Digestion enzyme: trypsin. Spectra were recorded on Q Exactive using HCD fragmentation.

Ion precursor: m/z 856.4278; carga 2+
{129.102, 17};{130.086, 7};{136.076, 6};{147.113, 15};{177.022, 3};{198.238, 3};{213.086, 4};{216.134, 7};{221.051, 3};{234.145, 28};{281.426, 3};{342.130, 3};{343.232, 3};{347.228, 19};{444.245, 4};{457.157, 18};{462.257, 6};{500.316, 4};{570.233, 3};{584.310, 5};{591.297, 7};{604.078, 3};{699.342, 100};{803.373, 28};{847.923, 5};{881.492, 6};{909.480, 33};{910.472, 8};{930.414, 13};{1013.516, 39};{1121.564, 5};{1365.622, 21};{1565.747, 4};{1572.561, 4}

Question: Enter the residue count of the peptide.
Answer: It contains 15 residues.

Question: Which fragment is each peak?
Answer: 147.113: y1 | 234.145: y2 | 347.228: y3 | 462.257: y4 | 591.297: y5 | 803.373: y7 | 1013.516: y9 | 584.310: b5 | 699.342: b6 | 909.480: b8 | 1121.564: b10 | 1365.622: b12 | 1565.747: b14 | 129.102: y1-H2O | 130.086: y1-NH3 | 216.134: y2-H2O | 444.245: y4-H2O | 847.923: precursor-NH3++ | 213.086: internal DP | 342.130: internal EDP | 457.157: internal PDED

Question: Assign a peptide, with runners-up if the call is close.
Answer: IQRGEDPLPDEDLSK (99%)